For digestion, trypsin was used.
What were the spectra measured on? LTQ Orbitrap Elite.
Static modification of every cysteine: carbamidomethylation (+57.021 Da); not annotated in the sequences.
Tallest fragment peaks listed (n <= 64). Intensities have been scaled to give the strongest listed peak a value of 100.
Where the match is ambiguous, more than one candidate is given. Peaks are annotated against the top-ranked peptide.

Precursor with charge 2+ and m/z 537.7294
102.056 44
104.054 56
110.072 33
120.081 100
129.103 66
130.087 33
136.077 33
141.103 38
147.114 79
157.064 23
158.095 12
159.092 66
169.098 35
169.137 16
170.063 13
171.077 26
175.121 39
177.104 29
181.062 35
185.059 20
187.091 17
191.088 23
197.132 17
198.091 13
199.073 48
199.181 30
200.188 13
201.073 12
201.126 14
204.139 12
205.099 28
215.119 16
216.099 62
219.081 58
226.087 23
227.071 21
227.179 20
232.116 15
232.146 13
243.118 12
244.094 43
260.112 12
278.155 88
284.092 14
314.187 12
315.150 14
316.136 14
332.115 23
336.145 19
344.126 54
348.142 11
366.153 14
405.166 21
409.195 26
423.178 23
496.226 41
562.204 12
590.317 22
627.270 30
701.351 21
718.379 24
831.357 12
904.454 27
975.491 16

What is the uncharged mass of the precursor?
That works out to 1073.444 Da: (m/z − 1.00728) × 2.

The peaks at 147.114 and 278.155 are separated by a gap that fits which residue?
Measured gap 131.041 versus residue mass 131.040: a match to methionine (M).

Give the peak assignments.
- y1 +K, 147.114
- y2 +M, 278.155
- y3 +M, 409.195
- y4 +S, 496.226
- y5 +M, 627.270
- y7 +GF, 831.357
- b2 +NE, 244.094
- y1-H2O, 129.103
- y1-NH3, 130.087
- b3-NH3, 284.092
- b5-NH3, 562.204
- a2, 216.099
- imm(E), 102.056
- imm(M), 104.054
- imm(F), 120.081

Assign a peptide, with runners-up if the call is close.
NEGFMSMMK
How sure: 99%